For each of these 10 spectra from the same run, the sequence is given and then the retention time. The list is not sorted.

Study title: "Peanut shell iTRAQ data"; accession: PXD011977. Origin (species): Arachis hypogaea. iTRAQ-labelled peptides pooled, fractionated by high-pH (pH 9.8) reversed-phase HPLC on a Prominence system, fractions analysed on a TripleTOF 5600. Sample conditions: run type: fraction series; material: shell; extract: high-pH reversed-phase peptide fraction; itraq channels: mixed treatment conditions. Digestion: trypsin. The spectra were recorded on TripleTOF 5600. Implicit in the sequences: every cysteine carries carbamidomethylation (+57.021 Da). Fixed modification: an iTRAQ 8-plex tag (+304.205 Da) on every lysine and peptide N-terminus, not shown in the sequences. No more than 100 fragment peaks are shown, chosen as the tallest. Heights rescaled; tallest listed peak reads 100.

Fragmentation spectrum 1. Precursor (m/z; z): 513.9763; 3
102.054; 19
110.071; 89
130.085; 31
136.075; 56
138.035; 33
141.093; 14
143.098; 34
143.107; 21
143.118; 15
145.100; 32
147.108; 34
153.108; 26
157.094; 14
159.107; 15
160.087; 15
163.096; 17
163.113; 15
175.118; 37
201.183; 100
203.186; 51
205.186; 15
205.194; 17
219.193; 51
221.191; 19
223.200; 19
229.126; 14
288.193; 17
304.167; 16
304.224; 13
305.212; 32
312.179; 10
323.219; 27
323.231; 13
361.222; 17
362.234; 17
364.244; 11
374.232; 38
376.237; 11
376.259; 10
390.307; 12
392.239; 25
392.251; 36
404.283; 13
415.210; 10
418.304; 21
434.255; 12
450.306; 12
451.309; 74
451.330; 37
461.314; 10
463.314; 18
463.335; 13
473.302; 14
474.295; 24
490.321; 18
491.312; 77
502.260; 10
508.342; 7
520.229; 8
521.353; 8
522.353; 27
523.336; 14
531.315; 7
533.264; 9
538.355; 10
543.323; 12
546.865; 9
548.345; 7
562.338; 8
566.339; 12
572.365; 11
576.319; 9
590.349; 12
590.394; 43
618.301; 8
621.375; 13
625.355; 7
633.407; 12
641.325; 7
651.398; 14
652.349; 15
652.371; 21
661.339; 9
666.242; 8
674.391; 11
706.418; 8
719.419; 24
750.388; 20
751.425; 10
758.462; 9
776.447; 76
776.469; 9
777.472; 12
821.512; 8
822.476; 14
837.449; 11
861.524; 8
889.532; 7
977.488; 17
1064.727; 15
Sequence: SVVEGLEAK
ID confidence: very strong, 99%
Annotation: 102.054 -> imm(E); 305.212 -> tag ion; 364.244 -> a1; 374.232 -> y4-NH3²⁺; 392.239 -> b1; 463.314 -> a2; 473.302 -> b2-H2O; 491.312 -> b2; 522.353 -> y2; 566.339 -> y8-NH3²⁺; 572.365 -> b3-H2O; 651.398 -> y3; 719.419 -> b4; 776.447 -> b5; 821.512 -> y5; 889.532 -> b6
RT (min): 16.3

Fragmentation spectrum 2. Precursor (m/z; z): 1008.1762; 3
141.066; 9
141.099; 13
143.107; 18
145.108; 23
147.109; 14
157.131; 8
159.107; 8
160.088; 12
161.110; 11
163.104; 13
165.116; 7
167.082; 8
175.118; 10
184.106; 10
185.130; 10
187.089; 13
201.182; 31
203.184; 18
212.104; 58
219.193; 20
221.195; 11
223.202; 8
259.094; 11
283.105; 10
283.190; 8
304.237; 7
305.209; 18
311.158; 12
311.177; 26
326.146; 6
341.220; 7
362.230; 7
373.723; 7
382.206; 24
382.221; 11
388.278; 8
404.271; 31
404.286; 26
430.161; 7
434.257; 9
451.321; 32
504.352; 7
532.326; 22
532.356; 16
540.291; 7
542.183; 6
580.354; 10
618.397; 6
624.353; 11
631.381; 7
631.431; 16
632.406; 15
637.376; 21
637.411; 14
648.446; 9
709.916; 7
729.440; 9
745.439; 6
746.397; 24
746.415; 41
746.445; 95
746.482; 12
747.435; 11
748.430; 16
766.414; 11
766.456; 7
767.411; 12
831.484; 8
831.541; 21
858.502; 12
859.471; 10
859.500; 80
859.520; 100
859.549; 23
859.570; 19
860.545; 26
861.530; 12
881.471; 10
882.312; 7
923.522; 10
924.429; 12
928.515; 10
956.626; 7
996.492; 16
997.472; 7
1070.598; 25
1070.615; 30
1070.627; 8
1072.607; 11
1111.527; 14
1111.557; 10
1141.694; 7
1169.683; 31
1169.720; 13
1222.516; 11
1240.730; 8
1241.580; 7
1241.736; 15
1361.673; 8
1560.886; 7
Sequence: VQVDIPNVALEGNEEDDDEGEK
ID confidence: very strong, 99%
Annotation: 404.286 -> b1; 430.161 -> EGNE internal; 451.321 -> y1; 504.352 -> a2; 580.354 -> y2; 637.376 -> y3; 746.445 -> b4; 766.414 -> y4; 859.520 -> b5; 996.492 -> y6; 1070.615 -> b7; 1111.527 -> y7; 1141.694 -> a8; 1169.683 -> b8; 1222.516 -> y8-H2O; 1240.730 -> b9
RT (min): 29.0

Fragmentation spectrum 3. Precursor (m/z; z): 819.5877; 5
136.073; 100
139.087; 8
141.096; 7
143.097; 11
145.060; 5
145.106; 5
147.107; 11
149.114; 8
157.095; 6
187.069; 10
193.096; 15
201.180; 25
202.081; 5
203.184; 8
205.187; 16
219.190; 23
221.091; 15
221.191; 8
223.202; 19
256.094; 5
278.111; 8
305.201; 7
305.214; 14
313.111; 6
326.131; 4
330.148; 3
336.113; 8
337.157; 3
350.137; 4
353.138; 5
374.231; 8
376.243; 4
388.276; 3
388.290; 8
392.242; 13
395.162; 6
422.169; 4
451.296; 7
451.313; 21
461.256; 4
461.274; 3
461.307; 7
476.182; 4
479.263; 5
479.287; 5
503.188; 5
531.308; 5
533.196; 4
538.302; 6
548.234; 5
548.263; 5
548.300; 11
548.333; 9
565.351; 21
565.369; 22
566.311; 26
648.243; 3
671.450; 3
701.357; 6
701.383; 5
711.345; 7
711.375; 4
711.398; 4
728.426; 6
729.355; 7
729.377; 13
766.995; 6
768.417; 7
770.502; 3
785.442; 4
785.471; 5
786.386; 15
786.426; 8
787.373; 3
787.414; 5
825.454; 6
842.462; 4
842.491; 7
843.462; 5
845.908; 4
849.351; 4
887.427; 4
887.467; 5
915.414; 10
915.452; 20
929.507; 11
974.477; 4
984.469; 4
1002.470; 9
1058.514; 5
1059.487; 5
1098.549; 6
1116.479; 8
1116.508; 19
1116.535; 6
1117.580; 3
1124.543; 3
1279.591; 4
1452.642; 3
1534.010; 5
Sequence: SSSYGESGGYGDQGGYDKPSGGGGYGESGGYNK
ID confidence: very strong, 99%
Annotation: 202.081 -> SGG internal; 305.214 -> tag ion; 350.137 -> YGE internal; 392.242 -> b1; 451.313 -> y1; 461.274 -> b2-H2O; 548.300 -> b3-H2O; 548.333 -> y2-NH3; 565.369 -> y2; 566.311 -> b3; 701.383 -> a4; 711.375 -> b4-H2O; 711.398 -> y3-NH3; 728.426 -> y3; 729.377 -> b4; 768.417 -> y4-NH3; 785.442 -> y4; 786.386 -> b5; 825.454 -> y5-NH3; 842.462 -> y5; 845.908 -> y15²⁺; 915.452 -> b6; 929.507 -> y6; 974.477 -> a7; 984.469 -> b7-H2O; 1002.470 -> b7; 1059.487 -> b8; 1098.549 -> y8-NH3; 1116.508 -> b9; 1279.591 -> b10
RT (min): 11.2

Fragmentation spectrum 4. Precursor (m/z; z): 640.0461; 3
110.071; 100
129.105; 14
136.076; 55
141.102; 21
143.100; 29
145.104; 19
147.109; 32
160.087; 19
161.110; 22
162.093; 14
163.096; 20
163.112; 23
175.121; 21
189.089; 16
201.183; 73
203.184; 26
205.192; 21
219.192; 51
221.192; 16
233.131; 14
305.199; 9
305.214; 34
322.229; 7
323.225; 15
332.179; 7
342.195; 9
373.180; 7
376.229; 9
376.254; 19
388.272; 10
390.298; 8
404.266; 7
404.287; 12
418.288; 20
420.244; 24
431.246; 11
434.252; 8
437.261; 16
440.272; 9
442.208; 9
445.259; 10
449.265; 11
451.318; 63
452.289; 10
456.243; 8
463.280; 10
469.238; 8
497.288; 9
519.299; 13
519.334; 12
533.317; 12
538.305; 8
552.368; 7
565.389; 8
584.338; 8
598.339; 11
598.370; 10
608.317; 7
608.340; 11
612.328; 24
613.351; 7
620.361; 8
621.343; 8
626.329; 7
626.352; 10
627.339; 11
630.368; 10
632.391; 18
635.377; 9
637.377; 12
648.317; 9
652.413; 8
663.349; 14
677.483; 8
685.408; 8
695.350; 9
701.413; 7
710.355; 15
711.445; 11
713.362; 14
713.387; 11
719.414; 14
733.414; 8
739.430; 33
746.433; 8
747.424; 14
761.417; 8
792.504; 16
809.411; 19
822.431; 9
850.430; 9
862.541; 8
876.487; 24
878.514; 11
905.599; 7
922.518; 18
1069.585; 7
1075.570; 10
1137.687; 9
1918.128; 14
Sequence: ASYLHHLDLLK
ID confidence: very strong, 99%
Annotation: 110.071 -> imm(H); 136.076 -> imm(Y); 305.214 -> tag ion; 376.254 -> b1; 451.318 -> y1; 463.280 -> b2; 598.339 -> a3; 608.340 -> b3-H2O; 612.328 -> b8-H2O²⁺; 621.343 -> b8²⁺; 626.352 -> b3; 677.483 -> y3; 739.430 -> b4; 792.504 -> y4; 876.487 -> b5; 905.599 -> y5; 1918.128 -> precursor
RT (min): 22.6

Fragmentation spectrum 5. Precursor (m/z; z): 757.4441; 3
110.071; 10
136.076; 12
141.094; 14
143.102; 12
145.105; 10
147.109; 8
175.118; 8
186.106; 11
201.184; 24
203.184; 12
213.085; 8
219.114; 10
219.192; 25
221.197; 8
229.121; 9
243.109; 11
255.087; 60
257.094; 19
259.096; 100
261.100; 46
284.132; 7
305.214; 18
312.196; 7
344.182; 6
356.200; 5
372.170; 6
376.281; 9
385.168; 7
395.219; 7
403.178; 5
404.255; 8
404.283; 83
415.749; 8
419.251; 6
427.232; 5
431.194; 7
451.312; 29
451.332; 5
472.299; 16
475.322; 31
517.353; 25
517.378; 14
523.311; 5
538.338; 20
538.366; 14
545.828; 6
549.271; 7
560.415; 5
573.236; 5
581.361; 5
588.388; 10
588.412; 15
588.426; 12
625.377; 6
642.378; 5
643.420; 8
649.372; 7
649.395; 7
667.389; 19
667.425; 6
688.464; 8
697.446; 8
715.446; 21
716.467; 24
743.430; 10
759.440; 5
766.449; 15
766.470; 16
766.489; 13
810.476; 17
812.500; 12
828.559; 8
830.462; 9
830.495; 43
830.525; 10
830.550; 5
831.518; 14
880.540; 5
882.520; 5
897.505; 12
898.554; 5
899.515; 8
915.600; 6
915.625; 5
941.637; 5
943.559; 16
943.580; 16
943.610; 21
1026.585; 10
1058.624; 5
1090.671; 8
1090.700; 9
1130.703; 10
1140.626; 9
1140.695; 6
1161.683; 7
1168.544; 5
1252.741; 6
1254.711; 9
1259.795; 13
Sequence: VALQNIFAETLVESK
ID confidence: very strong, 99%
Annotation: 305.214 -> tag ion; 344.182 -> ETL internal; 376.281 -> a1; 404.283 -> b1; 427.232 -> ALQN internal; 451.312 -> y1; 475.322 -> b2; 560.415 -> a3; 588.412 -> b3; 649.372 -> y3-H2O; 667.389 -> y3; 688.464 -> a4; 716.467 -> b4; 766.470 -> y4; 812.500 -> b5-H2O; 830.495 -> b5; 915.600 -> a6; 943.580 -> b6; 1090.671 -> b7; 1161.683 -> b8
RT (min): 49.4

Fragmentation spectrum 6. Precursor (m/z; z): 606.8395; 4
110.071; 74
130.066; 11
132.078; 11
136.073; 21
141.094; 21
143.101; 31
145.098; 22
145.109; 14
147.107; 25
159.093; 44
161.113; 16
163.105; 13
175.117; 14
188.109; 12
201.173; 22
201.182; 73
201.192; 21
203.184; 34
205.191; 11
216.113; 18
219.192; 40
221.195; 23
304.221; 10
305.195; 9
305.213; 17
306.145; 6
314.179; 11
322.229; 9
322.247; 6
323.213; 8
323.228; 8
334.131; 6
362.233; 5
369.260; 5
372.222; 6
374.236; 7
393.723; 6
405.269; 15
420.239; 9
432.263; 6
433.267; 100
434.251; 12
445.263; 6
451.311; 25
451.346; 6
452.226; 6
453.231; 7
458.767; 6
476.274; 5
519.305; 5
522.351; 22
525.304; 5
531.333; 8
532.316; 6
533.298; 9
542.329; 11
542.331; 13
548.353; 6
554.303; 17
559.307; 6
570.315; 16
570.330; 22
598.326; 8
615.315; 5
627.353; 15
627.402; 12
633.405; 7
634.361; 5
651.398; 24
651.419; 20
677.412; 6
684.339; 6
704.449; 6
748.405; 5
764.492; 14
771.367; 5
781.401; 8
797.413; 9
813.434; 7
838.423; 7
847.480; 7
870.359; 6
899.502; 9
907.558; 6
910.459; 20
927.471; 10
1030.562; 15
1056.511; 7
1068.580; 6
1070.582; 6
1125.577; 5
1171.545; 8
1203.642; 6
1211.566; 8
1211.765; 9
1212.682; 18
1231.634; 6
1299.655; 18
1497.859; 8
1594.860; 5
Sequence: QHGWNEDGKIEAK
ID confidence: very strong, 99%
Annotation: 110.071 -> imm(H); 159.093 -> imm(W); 305.213 -> tag ion; 314.179 -> b3²⁺; 374.236 -> y4-NH3²⁺; 405.269 -> a1; 433.267 -> b1; 451.311 -> y1; 522.351 -> y2; 542.331 -> a2; 554.303 -> b9³⁺; 570.330 -> b2; 627.353 -> b3; 627.402 -> y6²⁺; 634.361 -> y3-NH3; 651.398 -> y3; 764.492 -> y4; 813.434 -> b4; 899.502 -> y10²⁺; 910.459 -> b5-NH3; 927.471 -> b5; 1056.511 -> b6; 1171.545 -> b7; 1497.859 -> y8; 1594.860 -> y9-NH3
RT (min): 8.3

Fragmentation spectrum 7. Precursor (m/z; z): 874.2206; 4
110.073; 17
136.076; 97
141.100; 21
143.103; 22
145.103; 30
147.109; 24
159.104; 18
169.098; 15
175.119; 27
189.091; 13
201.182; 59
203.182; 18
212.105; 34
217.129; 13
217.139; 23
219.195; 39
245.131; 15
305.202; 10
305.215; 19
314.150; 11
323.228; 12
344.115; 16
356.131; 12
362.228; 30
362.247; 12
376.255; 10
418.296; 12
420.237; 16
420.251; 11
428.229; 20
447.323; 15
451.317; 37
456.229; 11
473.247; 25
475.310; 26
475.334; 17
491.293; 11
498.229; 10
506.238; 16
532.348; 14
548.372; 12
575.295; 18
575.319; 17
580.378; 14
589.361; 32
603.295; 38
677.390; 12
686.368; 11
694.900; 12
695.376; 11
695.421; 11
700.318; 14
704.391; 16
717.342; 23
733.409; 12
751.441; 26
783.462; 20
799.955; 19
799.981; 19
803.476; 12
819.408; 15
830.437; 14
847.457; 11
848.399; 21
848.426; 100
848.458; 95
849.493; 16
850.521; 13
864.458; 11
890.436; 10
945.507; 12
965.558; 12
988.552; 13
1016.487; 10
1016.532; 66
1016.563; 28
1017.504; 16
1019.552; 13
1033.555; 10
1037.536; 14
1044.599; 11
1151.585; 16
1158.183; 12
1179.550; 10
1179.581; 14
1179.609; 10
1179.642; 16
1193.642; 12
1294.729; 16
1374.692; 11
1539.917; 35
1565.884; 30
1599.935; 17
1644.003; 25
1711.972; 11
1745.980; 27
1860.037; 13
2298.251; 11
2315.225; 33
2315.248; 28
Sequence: GLGGSGDPAYPGGPFFNPLGFGKDEK
ID confidence: very strong, 99%
Annotation: 136.076 -> imm(Y); 362.228 -> b1; 447.323 -> a2; 451.317 -> y1; 475.310 -> b2; 506.238 -> PFFN internal; 532.348 -> b3; 589.361 -> b4; 677.390 -> y3-H2O; 694.900 -> y7²⁺; 695.376 -> y3; 733.409 -> b6; 751.441 -> y8²⁺; 799.981 -> y9²⁺; 830.437 -> b7-H2O; 848.426 -> b7; 945.507 -> b8; 1016.532 -> b9; 1179.581 -> b10; 1860.037 -> y11; 2298.251 -> y16-NH3; 2315.248 -> y16
RT (min): 40.4

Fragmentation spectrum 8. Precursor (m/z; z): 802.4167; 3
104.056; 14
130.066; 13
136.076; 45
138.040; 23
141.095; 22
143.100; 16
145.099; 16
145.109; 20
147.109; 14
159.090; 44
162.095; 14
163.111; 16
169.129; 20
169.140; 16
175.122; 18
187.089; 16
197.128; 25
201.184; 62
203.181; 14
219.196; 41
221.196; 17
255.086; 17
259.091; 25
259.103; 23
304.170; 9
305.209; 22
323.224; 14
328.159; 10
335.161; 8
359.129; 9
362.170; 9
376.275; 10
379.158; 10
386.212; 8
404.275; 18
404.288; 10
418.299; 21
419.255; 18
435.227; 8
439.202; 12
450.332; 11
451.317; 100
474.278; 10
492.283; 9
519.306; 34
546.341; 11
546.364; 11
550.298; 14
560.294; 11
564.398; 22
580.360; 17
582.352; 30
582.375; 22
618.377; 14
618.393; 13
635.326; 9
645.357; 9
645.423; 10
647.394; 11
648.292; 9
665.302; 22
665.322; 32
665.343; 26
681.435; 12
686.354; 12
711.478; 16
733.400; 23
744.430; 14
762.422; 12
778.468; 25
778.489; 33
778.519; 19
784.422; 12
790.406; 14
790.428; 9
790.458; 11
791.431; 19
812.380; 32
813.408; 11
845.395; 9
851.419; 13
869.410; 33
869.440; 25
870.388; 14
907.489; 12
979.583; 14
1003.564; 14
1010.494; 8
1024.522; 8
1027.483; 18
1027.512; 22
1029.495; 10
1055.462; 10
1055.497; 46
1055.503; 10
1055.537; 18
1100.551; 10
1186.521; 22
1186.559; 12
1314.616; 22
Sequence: NMDFGWMQIAEPVMK
ID confidence: very strong, 99%
Annotation: 159.090 -> imm(W); 419.255 -> b1; 451.317 -> y1; 550.298 -> b2; 582.352 -> y2; 648.292 -> b3-NH3; 665.322 -> b3; 681.435 -> y3; 778.489 -> y4; 812.380 -> b4; 869.410 -> b5; 1055.497 -> b6; 1186.521 -> b7; 1314.616 -> b8
RT (min): 49.0

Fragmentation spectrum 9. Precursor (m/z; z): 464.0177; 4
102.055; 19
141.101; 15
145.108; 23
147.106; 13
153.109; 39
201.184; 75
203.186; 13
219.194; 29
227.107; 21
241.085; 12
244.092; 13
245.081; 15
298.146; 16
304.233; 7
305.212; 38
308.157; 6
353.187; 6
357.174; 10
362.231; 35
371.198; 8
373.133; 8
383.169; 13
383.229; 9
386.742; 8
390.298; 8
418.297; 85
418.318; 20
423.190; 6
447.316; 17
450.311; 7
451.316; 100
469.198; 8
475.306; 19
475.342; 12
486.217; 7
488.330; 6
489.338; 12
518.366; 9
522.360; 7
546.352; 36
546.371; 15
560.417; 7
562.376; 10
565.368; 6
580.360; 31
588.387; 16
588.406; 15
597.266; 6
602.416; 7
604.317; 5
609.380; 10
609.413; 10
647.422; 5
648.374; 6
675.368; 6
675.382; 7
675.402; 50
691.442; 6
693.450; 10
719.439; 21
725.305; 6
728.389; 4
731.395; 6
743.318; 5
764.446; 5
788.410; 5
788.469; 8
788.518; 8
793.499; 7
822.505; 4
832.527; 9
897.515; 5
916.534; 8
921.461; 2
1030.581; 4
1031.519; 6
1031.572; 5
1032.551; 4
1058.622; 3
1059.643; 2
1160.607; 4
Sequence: LQELQDELEK
ID confidence: very strong, 99%
Annotation: 102.055 -> imm(E); 305.212 -> tag ion; 357.174 -> LQD internal; 373.133 -> QDE internal; 390.298 -> a1; 418.297 -> b1; 451.316 -> y1; 486.217 -> ELQD internal; 518.366 -> a2; 546.352 -> b2; 580.360 -> y2; 675.402 -> b3; 693.450 -> y3; 788.469 -> b4; 916.534 -> b5; 1031.572 -> b6; 1160.607 -> b7
RT (min): 35.0

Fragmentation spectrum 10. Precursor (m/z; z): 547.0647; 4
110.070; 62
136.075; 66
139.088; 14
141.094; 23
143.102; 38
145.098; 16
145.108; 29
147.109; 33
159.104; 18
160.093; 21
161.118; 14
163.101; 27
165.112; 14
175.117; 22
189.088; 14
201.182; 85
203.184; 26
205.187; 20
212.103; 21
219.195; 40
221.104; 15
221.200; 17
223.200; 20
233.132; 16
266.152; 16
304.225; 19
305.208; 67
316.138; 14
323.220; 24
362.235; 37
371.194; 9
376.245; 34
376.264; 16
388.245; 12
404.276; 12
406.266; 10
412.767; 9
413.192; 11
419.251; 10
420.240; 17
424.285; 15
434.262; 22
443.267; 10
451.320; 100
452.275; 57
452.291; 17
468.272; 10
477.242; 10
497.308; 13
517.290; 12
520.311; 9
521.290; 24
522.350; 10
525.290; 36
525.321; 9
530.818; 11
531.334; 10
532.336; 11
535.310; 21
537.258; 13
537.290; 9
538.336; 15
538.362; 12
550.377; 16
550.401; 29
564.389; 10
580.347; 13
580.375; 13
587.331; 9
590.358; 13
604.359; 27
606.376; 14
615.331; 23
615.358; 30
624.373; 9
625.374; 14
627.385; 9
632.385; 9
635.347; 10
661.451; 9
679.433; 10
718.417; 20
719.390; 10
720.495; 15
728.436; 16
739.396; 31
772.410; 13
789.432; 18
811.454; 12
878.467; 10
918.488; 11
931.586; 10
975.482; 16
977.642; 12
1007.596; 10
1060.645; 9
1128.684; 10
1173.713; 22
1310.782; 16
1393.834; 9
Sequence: FYIM(ox)HIENRPLK
ID confidence: very strong, 99%
Annotation: 110.070 -> imm(H); 136.075 -> imm(Y); 424.285 -> a1; 451.320 -> y1; 452.275 -> b1; 530.818 -> y6²⁺; 564.389 -> y2; 615.331 -> b2; 661.451 -> y3; 728.436 -> b3; 931.586 -> y5; 1060.645 -> y6; 1173.713 -> y7; 1310.782 -> y8
RT (min): 16.4